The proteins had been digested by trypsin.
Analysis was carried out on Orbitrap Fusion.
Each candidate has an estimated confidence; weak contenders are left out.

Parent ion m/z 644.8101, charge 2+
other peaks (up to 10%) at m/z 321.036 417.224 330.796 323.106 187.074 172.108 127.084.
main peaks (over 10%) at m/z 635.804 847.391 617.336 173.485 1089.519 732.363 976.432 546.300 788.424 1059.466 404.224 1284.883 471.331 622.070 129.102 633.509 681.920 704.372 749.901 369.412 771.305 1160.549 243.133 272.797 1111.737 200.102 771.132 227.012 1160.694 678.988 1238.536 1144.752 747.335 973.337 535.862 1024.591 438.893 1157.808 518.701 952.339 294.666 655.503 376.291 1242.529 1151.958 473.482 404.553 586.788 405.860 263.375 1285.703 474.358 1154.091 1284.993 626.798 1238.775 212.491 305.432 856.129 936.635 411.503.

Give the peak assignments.
404.224 -> y3, 546.300 -> y5, 617.336 -> y6, 732.363 -> y7, 847.391 -> y8, 976.432 -> y9, 1089.519 -> y10, 1160.549 -> y11, 200.102 -> b2, 172.108 -> a2, 635.804 -> parent-18^2

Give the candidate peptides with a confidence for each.
QALEDDAAATQR, secure

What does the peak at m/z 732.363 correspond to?
Ion y7 is the peak at m/z 732.363: the last 7 residues (DAAATQR), charge 1+.

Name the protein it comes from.
Dynein gamma chain, flagellar outer arm (ODA2, Q39575), residues 3317 to 3328 (shared; other genes: 1).